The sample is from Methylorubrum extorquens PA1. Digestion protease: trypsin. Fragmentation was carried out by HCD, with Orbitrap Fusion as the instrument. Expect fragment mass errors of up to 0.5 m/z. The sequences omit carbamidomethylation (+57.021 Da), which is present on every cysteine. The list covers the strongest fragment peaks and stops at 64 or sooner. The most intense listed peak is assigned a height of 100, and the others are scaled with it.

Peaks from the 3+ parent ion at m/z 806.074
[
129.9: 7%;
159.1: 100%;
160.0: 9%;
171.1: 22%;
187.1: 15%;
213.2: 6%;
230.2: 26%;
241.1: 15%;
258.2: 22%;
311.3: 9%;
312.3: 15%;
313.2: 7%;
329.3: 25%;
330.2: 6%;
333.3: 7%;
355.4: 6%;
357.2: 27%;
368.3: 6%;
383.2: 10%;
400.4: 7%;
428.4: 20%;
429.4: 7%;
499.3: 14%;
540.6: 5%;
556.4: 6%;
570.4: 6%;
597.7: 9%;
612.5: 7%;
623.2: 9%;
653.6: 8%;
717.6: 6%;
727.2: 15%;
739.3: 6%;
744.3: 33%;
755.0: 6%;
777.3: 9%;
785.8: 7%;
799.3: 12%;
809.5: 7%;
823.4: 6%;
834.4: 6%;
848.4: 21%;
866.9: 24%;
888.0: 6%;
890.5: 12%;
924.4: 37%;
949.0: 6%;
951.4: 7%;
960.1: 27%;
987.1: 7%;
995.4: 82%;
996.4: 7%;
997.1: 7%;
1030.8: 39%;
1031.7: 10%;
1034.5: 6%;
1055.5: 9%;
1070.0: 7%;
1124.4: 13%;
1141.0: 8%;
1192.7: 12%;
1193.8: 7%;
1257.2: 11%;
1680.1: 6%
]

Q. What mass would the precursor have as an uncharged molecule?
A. It is 2415.200 Da, since (m/z − 1.00728) × 3 gives that value.

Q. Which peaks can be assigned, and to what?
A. 623.2 = y5, 312.3 = y5^2, 1055.5 = y10, 1192.7 = y11 +H, 653.6 = y12^2 +I, 717.6 = y13^2 +Q, 866.9 = y16^2 +NAL, 924.4 = y17^2 +D, 995.4 = y19^2 +AA, 1030.8 = y20^2 +A, 171.1 = b2 +VA, 357.2 = b3 +W, 428.4 = b4 +A, 499.3 = b5 +A, 570.4 = b6 +A, 799.3 = b8 +DN, 556.4 = b11^2 +ALQ, 329.3 = a3, 159.1 = imm. W, 429.4 = b4 isotope, 1193.8 = y11 isotope

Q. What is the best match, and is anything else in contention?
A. VAWAAADNALQIHGGNGFALEYK
Reliability: 0.99
Other possibilities: none close